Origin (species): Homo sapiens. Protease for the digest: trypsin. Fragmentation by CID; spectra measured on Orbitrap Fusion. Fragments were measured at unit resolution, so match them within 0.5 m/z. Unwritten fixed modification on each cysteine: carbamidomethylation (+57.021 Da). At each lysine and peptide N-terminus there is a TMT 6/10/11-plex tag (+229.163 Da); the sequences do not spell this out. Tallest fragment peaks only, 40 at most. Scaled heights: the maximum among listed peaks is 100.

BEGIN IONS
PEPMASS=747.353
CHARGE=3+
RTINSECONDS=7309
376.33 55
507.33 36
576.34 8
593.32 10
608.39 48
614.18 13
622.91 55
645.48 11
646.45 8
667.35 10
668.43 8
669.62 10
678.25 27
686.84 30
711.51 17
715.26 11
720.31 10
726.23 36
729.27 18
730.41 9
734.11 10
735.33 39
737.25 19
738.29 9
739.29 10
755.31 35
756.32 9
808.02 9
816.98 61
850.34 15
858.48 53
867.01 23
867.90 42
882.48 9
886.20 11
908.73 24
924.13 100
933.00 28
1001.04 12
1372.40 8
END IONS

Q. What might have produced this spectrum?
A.
1) DM[+15.9949]CSFDNEQLFTMK - 99%

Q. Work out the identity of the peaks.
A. 376.33 -> y1 | 507.33 -> y2 | 608.39 -> y3 | 622.91 -> b8²⁺ | 686.84 -> b9²⁺ | 737.25 -> y4-H2O | 738.29 -> y4-H2O iso1 | 739.29 -> b4 | 755.31 -> y4 | 756.32 -> y4 iso1 | 808.02 -> b11-H2O²⁺ | 816.98 -> b11²⁺ | 850.34 -> y5-H2O | 858.48 -> b12-H2O²⁺ | 886.20 -> b5 | 924.13 -> b13-H2O²⁺ | 933.00 -> b13²⁺ | 1372.40 -> b9